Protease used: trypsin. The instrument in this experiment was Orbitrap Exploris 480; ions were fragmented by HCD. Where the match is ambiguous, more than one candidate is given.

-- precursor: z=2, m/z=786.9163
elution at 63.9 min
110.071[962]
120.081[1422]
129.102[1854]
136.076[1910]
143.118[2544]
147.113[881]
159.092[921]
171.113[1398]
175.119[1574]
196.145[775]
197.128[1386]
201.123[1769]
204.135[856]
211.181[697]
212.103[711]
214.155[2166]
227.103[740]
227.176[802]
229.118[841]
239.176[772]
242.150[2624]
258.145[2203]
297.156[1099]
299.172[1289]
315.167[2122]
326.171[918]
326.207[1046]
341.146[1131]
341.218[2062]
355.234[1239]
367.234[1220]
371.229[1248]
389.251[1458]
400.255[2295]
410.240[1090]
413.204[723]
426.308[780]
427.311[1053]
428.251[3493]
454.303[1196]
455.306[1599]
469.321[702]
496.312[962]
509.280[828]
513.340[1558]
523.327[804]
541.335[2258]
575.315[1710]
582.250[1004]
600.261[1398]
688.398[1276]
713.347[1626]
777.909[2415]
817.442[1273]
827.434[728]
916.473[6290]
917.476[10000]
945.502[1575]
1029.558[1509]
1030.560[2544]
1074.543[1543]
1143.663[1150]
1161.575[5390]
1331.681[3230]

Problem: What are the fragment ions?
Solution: {"y1": 175.119, "a2": 214.155, "b2": 242.150, "internal GIS": 258.145, "b3": 299.172, "internal LGIS": 371.229, "y3": 389.251, "y5": 575.315, "y6": 688.398, "precursor-H2O++": 777.909, "y7": 817.442, "y8": 945.502, "y9": 1074.543, "y10": 1161.575, "y12": 1331.681}

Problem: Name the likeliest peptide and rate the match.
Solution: QLGISEQEIADTLR (confident)